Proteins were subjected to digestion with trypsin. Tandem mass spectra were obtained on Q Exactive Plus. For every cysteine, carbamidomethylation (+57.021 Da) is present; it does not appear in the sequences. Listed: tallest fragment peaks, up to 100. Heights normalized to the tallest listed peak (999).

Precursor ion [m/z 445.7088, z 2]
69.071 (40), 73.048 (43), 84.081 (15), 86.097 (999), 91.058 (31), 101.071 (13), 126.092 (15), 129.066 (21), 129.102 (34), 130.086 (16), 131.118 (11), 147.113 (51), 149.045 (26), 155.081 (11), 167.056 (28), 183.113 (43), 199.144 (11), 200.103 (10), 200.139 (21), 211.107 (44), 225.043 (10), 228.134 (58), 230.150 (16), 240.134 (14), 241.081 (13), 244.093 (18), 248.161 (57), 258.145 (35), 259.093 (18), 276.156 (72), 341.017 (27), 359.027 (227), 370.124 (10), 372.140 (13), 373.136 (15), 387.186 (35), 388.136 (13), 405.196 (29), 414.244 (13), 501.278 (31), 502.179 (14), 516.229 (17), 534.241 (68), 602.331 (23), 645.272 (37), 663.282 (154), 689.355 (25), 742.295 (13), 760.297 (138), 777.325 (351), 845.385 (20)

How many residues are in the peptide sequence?
A total of 7 residues.

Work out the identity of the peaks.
{"immonium L/I": 86.097, "y(6)": 777.325, "y(5)": 663.282, "y(6)-NH3": 760.297, "y(2)": 276.156, "y(4)": 534.241, "b(2)": 228.134, "y(1)": 147.113, "b(2)-NH3": 211.107, "y(5)-H2O": 645.272, "y(2)-H2O": 258.145, "y(3)-H2O": 387.186, "y(1)-H2O": 129.102, "y(3)": 405.196, "a(2)": 200.139, "int. EE": 259.093, "int. NE": 244.093, "y(4)-H2O": 516.229, "y(1)-NH3": 130.086, "int. NEE": 373.136, "immonium K-NH3": 84.081, "int. NEEE": 502.179, "int. EEE": 388.136, "int. EE-H2O": 241.081, "int. EEE-H2O": 370.124}

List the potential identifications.
INEEEEK [almost certain]

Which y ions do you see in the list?
y1, y2, y3, y4, y5 and y6.